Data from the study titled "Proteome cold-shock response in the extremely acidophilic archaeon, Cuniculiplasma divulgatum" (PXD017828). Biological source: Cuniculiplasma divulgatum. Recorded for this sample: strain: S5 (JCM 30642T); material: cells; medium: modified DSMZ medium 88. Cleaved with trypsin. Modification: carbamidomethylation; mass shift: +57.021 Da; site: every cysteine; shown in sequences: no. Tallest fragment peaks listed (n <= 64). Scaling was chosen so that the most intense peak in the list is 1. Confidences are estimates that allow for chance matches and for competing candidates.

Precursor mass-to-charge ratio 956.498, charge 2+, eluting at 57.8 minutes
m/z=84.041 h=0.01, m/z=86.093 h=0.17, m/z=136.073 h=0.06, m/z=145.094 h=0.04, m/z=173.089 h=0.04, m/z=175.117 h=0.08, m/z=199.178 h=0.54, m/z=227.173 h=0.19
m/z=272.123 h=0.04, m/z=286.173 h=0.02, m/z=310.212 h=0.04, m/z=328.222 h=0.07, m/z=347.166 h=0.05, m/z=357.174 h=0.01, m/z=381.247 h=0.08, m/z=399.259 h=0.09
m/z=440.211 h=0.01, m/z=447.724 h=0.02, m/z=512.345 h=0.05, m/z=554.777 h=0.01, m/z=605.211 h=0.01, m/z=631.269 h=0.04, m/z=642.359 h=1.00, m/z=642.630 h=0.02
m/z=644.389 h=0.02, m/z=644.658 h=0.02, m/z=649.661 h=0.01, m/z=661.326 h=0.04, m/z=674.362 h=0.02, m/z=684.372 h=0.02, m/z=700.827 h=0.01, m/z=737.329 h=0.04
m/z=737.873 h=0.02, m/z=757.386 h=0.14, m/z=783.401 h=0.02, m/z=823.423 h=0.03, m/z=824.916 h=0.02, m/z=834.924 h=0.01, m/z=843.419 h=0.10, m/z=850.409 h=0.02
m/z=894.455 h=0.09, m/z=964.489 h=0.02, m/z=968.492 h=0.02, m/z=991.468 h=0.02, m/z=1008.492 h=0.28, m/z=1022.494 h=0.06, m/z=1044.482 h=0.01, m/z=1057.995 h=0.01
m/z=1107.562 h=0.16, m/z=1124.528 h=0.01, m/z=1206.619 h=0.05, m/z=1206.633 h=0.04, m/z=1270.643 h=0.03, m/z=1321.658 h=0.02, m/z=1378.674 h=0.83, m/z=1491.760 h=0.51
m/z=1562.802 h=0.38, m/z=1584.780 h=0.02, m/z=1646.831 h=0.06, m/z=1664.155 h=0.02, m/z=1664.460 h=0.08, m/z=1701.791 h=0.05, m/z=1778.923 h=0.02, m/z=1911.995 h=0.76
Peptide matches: unknown
Measured neutral mass: 1910.981 Da